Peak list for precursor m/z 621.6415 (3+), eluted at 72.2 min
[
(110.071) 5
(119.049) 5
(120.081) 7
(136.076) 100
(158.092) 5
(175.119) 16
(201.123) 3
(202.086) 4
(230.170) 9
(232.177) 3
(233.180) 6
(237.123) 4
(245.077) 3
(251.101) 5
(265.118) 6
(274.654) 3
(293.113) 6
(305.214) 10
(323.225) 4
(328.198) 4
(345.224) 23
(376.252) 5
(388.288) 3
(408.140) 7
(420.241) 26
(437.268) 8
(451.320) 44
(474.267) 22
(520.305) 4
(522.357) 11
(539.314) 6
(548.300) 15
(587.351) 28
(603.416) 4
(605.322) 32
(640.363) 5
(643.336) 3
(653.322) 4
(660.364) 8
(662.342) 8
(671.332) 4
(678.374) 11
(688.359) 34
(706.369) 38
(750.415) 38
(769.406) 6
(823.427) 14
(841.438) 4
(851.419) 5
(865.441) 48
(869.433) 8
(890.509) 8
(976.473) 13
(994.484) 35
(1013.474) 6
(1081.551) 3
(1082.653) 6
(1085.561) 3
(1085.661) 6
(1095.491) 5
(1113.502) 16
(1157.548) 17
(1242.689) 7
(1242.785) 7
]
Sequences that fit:
- [+304.2071]-DQGTYEDYLEGLR: firm
Mods: a TMTpro tag on the N-terminus
Formula: C75[13C]7H124N18[15N]2O29
Monoisotopic mass: 1861.9019 Da
Explained intensity: 71%
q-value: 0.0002
Source protein: Myosin light chain 6B like 1 (Myl6bl1, D3ZHA7)
Residues: 138-150
Measured neutral mass: 1861.903 Da
Residues whose order the peaks leave open: G11-L12
Labelled peaks: 136.08 imm. Y, 865.44 y7, 750.42 y6, 706.37 b4, 994.48 y8, 688.36 b4-H2O, 605.32 b3, 587.35 y5, 420.24 b1, 345.22 y3, 474.27 y4, 1157.55 y9, 1113.50 b7, 175.12 y1, 548.30 b2, 976.47 y8-H2O, 678.37 a4, 305.21 whole tag, 869.43 b5, 408.14 internal-YED, 265.12 internal-TY, 293.11 internal-YE, 158.09 y1-NH3, 851.42 b5-H2O, 1095.49 b7-H2O, 237.12 internal-TY-CO, 520.31 a2, 841.44 a5, 328.20 y3-NH3, 245.08 internal-ED

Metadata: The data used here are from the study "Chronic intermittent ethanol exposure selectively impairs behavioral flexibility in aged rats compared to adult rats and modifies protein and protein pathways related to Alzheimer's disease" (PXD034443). Sample: Rattus norvegicus. Sample details: material: hippocampus; time: aged (70 weeks old at start); tmt mix: ethanol gavage and water gavage rats; fraction: 12. Proteolytic enzyme: trypsin. The peptides were measured on Q Exactive HF.